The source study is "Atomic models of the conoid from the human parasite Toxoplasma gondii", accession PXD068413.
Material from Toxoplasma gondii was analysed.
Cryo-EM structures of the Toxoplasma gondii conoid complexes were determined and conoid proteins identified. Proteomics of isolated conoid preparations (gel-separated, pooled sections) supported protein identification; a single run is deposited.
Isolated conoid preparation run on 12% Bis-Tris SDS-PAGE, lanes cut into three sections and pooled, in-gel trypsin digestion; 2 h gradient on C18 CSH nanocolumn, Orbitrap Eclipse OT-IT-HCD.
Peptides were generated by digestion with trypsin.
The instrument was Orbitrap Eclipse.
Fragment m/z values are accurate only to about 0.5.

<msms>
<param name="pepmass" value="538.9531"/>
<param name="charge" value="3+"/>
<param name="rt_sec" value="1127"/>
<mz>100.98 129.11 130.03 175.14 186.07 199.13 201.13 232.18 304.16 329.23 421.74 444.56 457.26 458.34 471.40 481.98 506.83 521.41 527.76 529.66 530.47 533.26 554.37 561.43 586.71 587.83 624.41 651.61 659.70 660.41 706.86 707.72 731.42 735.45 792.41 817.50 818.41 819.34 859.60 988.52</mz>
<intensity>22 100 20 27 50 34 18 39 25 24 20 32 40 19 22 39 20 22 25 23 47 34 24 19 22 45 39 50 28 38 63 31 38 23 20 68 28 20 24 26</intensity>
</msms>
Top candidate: GKQEAIEQAVKEER
Match probability: 0.99
Mass error: +0.1 ppm
Matched intensity: 29%
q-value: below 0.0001
Source protein: Putative trichohyalin (TGRH88_029430, A0A7J6K9S8)
Species: Toxoplasma gondii
Neutral mass: 1613.837 Da
Peak assignments:
175.14 → y1
186.07 → b2
304.16 → y2
527.76 → b10++
533.26 → prec-H2O+++
561.43 → y4
586.71 → y10++
651.61 → y11++
660.41 → y5
731.42 → y6
859.60 → y7
988.52 → y8